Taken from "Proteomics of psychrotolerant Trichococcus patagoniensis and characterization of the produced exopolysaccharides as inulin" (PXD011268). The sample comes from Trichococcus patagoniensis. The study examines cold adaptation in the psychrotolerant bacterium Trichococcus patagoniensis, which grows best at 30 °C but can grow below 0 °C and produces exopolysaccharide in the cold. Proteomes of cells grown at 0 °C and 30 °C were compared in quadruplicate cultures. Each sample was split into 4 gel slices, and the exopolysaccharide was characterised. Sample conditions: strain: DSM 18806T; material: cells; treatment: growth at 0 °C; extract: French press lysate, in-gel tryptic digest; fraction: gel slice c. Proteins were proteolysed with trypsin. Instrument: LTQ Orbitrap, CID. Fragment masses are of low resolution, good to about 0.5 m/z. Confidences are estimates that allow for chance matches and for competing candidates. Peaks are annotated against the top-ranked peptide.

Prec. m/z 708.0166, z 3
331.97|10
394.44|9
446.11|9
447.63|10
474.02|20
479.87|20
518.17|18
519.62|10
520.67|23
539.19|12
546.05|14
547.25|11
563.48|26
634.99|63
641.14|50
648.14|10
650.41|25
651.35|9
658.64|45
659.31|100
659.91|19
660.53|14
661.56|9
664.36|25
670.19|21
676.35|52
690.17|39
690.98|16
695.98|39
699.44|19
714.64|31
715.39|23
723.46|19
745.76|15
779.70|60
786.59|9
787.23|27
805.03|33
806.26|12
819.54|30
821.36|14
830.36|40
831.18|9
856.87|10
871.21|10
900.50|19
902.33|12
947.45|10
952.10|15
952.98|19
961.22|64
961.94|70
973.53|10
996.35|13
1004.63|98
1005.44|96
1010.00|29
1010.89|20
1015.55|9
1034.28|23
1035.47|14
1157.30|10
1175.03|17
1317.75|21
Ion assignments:
m/z 331.97: y3 +GKK
m/z 947.45: y9
m/z 474.02: y9++
m/z 1034.28: y10 +S
m/z 659.31: y12++ +PW
m/z 723.46: y13++ +Q
m/z 779.70: y14++ +I
m/z 830.36: y15++ +T
m/z 961.94: y17++ +DM[Oxidation]
m/z 641.14: y17+++
m/z 1004.63: y18++ +S
m/z 805.03: b7
m/z 902.33: b8 +P
m/z 546.05: b5-H2O
m/z 787.23: b7-H2O
m/z 1157.30: b10-H2O
m/z 1035.47: y10 isotope
Candidate sequences:
#1 ISDM[Oxidation]TIQPWSPFQAGN[Deamidated]GKK, 0.75
#2 ISDM[Oxidation]TIQPWSPFQ[Deamidated]AGNGKK, 0.15
Taxon: Trichococcus patagoniensis
Measured neutral mass: 2121.028 Da